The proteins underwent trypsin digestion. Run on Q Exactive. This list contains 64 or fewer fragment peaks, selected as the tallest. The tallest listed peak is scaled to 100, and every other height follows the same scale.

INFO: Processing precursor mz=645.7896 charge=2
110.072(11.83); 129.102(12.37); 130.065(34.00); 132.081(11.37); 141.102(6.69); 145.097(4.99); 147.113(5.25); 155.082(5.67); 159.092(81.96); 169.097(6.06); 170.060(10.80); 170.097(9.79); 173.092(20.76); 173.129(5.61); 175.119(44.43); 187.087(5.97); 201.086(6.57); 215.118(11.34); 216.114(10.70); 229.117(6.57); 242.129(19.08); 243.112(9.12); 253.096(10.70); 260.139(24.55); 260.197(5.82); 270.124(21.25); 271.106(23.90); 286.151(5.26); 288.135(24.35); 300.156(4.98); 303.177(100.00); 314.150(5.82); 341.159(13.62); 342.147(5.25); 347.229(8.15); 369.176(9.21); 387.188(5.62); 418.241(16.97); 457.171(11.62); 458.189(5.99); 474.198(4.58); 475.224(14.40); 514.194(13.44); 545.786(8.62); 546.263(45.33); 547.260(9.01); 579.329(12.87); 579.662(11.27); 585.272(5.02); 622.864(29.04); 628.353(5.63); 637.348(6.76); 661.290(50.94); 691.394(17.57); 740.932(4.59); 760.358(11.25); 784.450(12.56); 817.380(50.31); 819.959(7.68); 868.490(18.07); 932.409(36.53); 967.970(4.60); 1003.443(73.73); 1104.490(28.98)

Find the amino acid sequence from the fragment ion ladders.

Precursor m/z 645.7896, charge 2+, neutral mass 1289.565 Da.

From the C-terminus, the y series, with water plus one proton (19.018) as its origin:
y1 175.119: +156.101 = R
y2 303.177: +128.058 = Q
y4 475.224: +172.047 = perhaps D + G (order unknown)
y5 546.263: +71.039 = A
y6 661.290: +115.027 = D
y7 760.358: +99.068 = V
y8 817.380: +57.022 = G
y9 932.409: +115.029 = D
y10 1003.443: +71.034 = A
y11 1104.490: +101.047 = T
Delta (MH+ - last y): 186.08 = W

b ions in order from the N-terminus, measured from a proton (1.007):
b2 288.135: +287.128 = perhaps M + R, or T + W (order unknown)
b? 474.198: +186.063 = perhaps W, or A + D, or E + G (order unknown)

The steps fix WTADGVDA<172.047>QR, where a mass stands for residues that they leave open.

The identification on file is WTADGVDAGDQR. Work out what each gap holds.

GD weighs 172.048, for the gap of 172.047.
Its calculated mass is 1289.564 Da, and the precursor gives 1289.565.

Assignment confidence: 0.99
Matched peaks: y1 (175.119), y2 (303.177), y4 (475.224), y5 (546.263), y6 (661.290), y7 (760.358), y8 (817.380), y9 (932.409), y10 (1003.443), y11 (1104.490), b2 (288.135), b4 (474.198), y2-17 (286.151), y9-17(2+) (458.189), b2-18 (270.124), b3-18 (341.159), a2 (260.139), internal TA-28 (145.097), internal TA-18 (155.082), internal TA (173.092), immonium W (159.092)